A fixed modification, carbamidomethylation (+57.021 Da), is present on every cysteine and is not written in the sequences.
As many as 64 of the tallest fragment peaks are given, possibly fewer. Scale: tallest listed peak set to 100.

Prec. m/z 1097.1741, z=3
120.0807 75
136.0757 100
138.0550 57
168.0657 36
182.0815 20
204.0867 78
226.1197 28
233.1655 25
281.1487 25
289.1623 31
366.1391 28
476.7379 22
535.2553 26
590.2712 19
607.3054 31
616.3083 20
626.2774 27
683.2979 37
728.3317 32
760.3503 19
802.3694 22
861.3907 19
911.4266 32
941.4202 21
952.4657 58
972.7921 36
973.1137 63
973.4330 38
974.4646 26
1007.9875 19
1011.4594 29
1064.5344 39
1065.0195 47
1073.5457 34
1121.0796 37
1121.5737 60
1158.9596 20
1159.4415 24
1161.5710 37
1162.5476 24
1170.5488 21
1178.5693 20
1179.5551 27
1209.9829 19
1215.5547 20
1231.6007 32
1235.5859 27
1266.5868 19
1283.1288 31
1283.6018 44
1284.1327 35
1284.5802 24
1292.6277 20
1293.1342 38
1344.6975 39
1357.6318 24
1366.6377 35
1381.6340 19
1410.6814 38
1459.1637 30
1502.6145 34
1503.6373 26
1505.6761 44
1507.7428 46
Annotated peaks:
imm. Y: 136.08
imm. F: 120.08
b(20)++ iso1: 1121.57
b(13): 1507.74
b(23)-H2O++: 1283.60
b(12): 1344.70
b(19)++: 1064.53
y(16)++: 973.43
b(23)++ iso1: 1293.13
b(20)++: 1121.08
b(23)-NH3++: 1284.13
b(9): 1073.55
b(11): 1231.60
b(11)-H2O++: 607.31
b(22)++: 1235.59
b(8): 974.46
y(2): 281.15
b(24)-NH3++: 1357.63
y(16)-CH4SO++: 941.42
b(11)++: 616.31
y(1): 182.08
b(21)++: 1178.57
b(23)++: 1292.63
b(18)++: 1007.99
b(7): 861.39
b(6): 760.35
First choice: TFPNHYTIVTGLYPESHGIIDNNM[Oxidation]YDVY
Certainty: 0.99
Modified residues: oxidation on M24
Formula: C150H213N35O47S
Theoretical neutral mass: 3288.5074 Da
Mass error: -2.1 ppm
Cleavages seen: 15 of 27
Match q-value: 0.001
Source protein: Ectonucleotide pyrophosphatase/phosphodiesterase family member 3 (Enpp3, P97675)
Position in protein: 206-233
Neutral mass: 3288.500 Da
Specificity: one end was not made by the enzyme
Order not fixed by the main ion series: T1-Y6, T10-G11, P14-G18, M24-D26

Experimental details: Taxon: Rattus norvegicus. The sample: material: decellularized polycaprolactone fiber reinforced biotube. Digestion was done with trypsin. These are HCD spectra acquired on Orbitrap Fusion.